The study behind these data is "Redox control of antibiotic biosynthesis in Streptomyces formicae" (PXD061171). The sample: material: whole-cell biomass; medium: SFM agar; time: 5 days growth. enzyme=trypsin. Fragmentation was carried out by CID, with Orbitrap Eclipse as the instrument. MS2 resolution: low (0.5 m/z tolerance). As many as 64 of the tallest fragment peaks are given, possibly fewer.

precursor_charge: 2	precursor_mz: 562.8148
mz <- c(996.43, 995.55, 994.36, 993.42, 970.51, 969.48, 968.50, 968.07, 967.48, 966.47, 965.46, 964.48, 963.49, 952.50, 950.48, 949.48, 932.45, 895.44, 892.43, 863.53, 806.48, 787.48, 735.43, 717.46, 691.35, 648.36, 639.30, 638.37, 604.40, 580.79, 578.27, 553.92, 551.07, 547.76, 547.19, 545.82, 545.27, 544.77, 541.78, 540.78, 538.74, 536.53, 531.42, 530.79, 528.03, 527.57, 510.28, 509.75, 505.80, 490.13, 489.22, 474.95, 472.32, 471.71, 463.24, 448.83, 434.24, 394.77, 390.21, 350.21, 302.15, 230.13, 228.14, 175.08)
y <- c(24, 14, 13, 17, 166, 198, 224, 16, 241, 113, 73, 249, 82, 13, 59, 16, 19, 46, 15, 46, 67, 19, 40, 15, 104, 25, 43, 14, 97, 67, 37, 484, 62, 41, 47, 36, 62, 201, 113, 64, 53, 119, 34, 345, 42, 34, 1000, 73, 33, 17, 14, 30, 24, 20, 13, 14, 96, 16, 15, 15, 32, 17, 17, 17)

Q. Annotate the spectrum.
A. 302.15 [y3-NH3], 434.24 [b1], 547.19 [b2], 553.92 [parent-H2O(2+)], 578.27 [y6], 648.36 [b3], 691.35 [y7], 735.43 [b4], 806.48 [b5], 863.53 [b6], 950.48 [b7]

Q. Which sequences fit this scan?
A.
1. (+304.21)-EITSAGSR 0.99